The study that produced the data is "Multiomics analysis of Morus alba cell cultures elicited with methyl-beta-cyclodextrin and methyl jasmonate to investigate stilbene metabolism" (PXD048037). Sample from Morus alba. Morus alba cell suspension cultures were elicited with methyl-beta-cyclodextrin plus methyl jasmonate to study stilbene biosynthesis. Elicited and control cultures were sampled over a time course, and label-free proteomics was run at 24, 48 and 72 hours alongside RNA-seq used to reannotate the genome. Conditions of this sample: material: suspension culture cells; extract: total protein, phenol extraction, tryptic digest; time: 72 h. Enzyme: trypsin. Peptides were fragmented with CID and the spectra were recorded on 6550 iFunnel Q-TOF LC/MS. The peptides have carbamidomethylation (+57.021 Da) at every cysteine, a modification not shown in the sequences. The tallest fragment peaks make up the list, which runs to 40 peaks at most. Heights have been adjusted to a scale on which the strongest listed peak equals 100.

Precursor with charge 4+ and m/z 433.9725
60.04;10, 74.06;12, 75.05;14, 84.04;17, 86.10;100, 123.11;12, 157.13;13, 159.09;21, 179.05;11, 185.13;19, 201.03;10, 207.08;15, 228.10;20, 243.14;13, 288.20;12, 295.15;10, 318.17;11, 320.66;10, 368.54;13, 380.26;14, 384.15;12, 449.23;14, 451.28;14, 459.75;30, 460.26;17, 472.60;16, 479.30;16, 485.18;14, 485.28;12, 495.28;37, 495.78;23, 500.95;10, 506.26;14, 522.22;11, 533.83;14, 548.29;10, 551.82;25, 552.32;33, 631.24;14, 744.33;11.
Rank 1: GCTPSQLALAWVHHR - strong, 90%
Elemental formula: C76H117N25O20S
Monoisotopic mass: 1731.8627 Da
Precursor error: -1.1 ppm
Cleavages seen: 5 of 14
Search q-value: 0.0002
From protein: NADP-dependent oxidoreductase domain-containing protein (L484_022319, W9QJ44)
Neutral mass: 1731.861 Da
Assignments:
60.04;10 imm S, 74.06;12 imm T, 75.05;14 ?, 84.04;17 imm Q-NH3, 86.10;100 imm L/I, 123.11;12 ?, 157.13;13 LA-CO internal, 159.09;21 imm W, 179.05;11 ?, 185.13;19 LA internal, 201.03;10 ?, 207.08;15 ?, 228.10;20 ?, 243.14;13 ?, 288.20;12 ?, 295.15;10 y2-NH3, 318.17;11 ?, 320.66;10 ?, 368.54;13 ?, 380.26;14 ?, 384.15;12 ?, 449.23;14 y3, 451.28;14 ?, 459.75;30 y7 2+, 460.26;17 ?, 472.60;16 ?, 479.30;16 ?, 485.18;14 b5-H2O, 485.28;12 ?, 495.28;37 y8 2+, 495.78;23 ?, 500.95;10 ?, 506.26;14 ?, 522.22;11 ?, 533.83;14 ?, 548.29;10 y4, 551.82;25 y9 2+, 552.32;33 y9 2+ M+1, 631.24;14 b6, 744.33;11 b7.